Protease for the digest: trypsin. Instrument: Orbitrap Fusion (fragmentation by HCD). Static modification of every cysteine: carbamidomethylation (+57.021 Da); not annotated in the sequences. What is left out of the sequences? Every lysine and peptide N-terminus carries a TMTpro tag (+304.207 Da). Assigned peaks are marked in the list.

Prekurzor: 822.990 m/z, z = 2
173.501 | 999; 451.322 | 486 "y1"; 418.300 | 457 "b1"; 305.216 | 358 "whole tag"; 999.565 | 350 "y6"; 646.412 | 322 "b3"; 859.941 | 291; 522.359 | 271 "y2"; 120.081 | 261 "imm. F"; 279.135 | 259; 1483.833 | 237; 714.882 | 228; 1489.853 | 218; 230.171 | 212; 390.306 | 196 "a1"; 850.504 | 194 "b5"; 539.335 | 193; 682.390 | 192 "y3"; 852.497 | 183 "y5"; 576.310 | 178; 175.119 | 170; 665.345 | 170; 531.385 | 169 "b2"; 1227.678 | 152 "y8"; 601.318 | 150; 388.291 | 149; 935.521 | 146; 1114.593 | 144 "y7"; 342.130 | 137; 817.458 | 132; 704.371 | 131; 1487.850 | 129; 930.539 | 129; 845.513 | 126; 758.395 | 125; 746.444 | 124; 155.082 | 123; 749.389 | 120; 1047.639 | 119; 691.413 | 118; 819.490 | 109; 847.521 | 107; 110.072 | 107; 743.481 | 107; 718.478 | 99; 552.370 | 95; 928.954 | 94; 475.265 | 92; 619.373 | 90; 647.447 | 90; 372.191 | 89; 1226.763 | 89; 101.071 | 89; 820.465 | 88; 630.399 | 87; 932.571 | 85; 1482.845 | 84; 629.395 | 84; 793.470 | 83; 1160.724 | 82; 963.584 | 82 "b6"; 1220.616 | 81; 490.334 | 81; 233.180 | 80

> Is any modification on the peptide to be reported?
No, there is none to report.

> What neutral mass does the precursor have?
1643.965 Da, where the mass equals 2 times (m/z − 1.00728).

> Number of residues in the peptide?
The peptide is 9 residues long.

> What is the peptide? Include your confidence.
LIDFGLCAK (very strong)

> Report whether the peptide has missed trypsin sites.
Count: 0.